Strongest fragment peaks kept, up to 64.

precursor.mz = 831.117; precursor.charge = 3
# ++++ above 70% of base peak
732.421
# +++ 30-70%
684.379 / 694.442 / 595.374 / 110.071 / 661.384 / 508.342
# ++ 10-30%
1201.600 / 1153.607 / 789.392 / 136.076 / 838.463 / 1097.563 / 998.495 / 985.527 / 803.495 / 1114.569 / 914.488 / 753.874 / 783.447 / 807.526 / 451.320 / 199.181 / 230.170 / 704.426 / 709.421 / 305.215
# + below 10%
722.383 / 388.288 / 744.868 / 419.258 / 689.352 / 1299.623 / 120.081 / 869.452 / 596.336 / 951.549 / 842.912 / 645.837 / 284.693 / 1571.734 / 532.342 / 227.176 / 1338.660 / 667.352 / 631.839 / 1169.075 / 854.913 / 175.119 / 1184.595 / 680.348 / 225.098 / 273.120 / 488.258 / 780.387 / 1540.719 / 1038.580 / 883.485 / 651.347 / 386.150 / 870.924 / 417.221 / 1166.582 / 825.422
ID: LLEASHAFEVSDTGNLIVSGK(+304.21)
How sure: very high
Elemental formula: C104[13C]7H180N26[15N]2O36 | Share of listed intensity explained: 37% | Cleavages seen: 14 of 20 | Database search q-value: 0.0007 | Measured neutral mass: 2490.329 Da | Residues whose order the peaks leave open: E3-H6, T13-N15
Ion assignments:
  451.32 y1
  508.34 y2
  595.37 y3
  694.44 y4
  807.53 y5
  227.18 b2
  651.35 b6
  722.38 b7
  869.45 b8
  998.50 b9
  1097.56 b10
  1184.60 b11
  1299.62 b12
  1571.73 b15
  842.91 b16++
  1166.58 b11-H2O
  199.18 a2
  273.12 int. TGN
  110.07 imm. H
  120.08 imm. F
  305.22 whole tag

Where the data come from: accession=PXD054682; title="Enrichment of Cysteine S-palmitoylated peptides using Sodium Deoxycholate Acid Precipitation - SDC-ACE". The study's record names Acyrthosiphon pisum and Mus musculus. Experimental condition: material: tissue membrane protein fraction (pooled TMT mix of six tissues); tmt channels: kidney, heart, brain, liver, brown adipose tissue, white adipose tissue (2 replicates each), tissue mixture; extract: SDC-ACE enriched de-palmitoylated peptides; method: TMTpro labelling, high pH RP fractionation, Orbitrap Exploris 480, HCD; fraction: high pH fraction 04. The proteins underwent trypsin digestion. Precursors were fragmented using HCD.